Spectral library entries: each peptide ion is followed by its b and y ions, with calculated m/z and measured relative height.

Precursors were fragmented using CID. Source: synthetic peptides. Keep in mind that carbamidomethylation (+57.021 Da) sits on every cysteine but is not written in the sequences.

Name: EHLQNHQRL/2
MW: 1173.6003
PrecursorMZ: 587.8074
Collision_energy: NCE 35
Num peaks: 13
267.109 428 b2
288.203 285 y2
380.193 428 b3
416.262 428 y3
454.757 428 y7^2+
508.251 285 b4
522.260 999 b8^2+
523.286 714 y8^2+
553.320 428 y4
667.363 428 y5
759.353 143 b6
795.422 714 y6
908.506 856 y7

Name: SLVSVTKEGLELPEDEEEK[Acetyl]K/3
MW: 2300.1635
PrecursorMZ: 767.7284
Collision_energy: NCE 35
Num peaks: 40
300.192 40 b3
317.218 30 y2
387.224 20 b4
446.261 20 y3
486.292 30 b5
507.795 10 b10^2+
523.238 949 y8^2+
572.316 320 b11^2+
575.304 40 y4
579.780 270 y9^2+
587.340 40 b6
628.858 300 b12^2+
644.301 40 y10^2+
677.385 20 b13^2+
700.843 70 y11^2+
704.346 50 y5
715.435 40 b7
729.354 40 y12^2+
741.906 60 b14^2+
793.875 30 y13^2+
799.420 20 b15^2+
819.373 100 y6
844.477 40 b8
857.923 60 y14^2+
863.941 60 b16^2+
901.499 10 b9
908.447 290 y15^2+
928.462 30 b17^2+
948.416 40 y7
957.981 80 y16^2+
992.984 50 b18^2+
1001.497 340 y17^2+
1014.583 70 b10
1045.468 999 y8
1051.031 300 y18^2+
1078.036 270 b19^2+
1143.626 250 b11
1158.552 60 y9
1256.710 330 b12
1287.595 20 y10

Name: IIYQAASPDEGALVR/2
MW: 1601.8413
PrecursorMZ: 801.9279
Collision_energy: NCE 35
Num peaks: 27
274.187 30 y2
387.271 50 y3
390.239 20 b3
458.309 10 y4
515.330 70 y5
518.297 50 b4
543.283 20 y11^2+
589.334 220 b5
607.312 50 y12^2+
644.373 70 y6
660.372 320 b6
688.844 430 y13^2+
745.386 20 y14^2+
747.404 230 b7
759.400 30 y7
856.452 999 y8
943.484 879 y9
959.483 30 b9
1014.521 579 y10
1085.559 300 y11
1088.526 50 b10
1145.547 20 b11
1213.617 80 y12
1216.584 50 b12
1329.668 50 b13
1376.680 30 y13
1428.737 60 b14